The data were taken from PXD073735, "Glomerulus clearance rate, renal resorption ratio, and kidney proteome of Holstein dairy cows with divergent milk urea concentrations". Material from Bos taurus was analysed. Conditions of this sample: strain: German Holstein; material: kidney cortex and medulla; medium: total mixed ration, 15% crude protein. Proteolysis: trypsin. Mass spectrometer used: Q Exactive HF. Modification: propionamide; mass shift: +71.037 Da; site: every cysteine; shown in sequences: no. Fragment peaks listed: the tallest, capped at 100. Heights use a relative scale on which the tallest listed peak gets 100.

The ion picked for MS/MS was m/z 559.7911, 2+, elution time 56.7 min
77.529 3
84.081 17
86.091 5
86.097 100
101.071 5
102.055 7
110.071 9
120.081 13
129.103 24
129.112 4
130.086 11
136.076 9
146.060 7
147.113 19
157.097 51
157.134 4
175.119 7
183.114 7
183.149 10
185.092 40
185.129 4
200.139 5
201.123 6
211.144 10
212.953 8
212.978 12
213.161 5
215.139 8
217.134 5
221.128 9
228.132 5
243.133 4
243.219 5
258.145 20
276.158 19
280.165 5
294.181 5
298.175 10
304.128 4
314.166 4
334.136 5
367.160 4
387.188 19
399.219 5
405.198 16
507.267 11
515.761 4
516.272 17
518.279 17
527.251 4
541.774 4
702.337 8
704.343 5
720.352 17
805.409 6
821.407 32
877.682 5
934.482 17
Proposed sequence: SPLTW(ox)IEEK
How sure: 0.90
Next best: none
Modified residues: oxidation on W5
Chemical formula: C51H79N11O17
Calculated mass: 1117.5655 Da
Bond coverage: 8 of 8
Source protein: Biliverdin reductase A (BLVRA, A0AAA9T1Q1)
Protein positions: 235-243
Measured neutral mass: 1117.568 Da
Fragment assignments:
86.097 imm(L/I)
157.097 a2
185.092 b2
821.407 y6
129.103 y1-18
258.145 y2-18
387.188 y3-18
147.113 y1
276.158 y2
934.482 y7
516.272 y8(2+)
84.081 imm(K-17)
720.352 y5
518.279 y4
405.198 y3
507.267 y8-18(2+)
130.086 y1-17
183.149 internal PL-28
298.175 b3
211.144 internal PL
215.139 internal LT
702.337 y5-18
102.055 imm(E)
280.165 b3-18
399.219 b4
243.133 internal IE
304.128 internal TW(ox)